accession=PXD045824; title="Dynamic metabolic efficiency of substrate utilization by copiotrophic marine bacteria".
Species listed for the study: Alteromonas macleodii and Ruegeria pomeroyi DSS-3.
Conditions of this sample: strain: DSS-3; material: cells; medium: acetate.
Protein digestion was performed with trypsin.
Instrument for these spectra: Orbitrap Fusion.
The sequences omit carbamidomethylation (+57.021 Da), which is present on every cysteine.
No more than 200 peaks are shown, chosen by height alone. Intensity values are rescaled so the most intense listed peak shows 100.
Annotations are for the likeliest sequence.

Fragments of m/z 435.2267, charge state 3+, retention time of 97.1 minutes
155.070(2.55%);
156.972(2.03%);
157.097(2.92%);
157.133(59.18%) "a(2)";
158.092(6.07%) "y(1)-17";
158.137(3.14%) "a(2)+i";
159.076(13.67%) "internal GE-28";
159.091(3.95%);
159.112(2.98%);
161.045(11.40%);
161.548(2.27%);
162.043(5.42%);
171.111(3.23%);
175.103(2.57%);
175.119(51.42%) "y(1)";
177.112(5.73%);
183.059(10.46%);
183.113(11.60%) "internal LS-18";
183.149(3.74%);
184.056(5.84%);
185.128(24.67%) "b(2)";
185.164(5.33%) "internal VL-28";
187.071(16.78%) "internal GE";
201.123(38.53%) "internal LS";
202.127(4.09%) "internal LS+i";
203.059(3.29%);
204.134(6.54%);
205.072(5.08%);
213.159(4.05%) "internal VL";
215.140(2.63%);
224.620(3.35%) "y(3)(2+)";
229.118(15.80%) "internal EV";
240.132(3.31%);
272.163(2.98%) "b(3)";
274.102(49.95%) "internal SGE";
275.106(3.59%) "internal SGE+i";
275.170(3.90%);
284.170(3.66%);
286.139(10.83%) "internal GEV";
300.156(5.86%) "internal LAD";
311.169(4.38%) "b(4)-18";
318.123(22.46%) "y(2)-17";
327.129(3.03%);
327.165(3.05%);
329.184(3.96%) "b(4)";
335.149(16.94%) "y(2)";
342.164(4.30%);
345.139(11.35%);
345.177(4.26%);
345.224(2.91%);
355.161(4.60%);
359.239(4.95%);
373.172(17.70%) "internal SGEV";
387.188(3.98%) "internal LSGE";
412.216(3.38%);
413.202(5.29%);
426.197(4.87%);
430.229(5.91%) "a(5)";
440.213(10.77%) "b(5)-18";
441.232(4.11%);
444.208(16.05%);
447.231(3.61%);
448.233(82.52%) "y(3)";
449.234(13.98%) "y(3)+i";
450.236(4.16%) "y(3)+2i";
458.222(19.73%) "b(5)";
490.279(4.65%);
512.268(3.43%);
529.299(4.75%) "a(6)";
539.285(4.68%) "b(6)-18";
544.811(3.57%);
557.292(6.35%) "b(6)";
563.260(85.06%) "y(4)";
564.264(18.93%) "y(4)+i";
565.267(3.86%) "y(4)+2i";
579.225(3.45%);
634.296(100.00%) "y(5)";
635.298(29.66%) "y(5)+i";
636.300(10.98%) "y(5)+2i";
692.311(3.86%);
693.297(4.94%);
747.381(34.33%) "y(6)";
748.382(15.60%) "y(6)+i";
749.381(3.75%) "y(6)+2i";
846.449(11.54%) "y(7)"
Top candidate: ALSGEVLADLCR
Estimated confidence: almost certain, 99%
Mods: only the fixed ones
Precursor error: -1.5 ppm
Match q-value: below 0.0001
Taxon: Ruegeria pomeroyi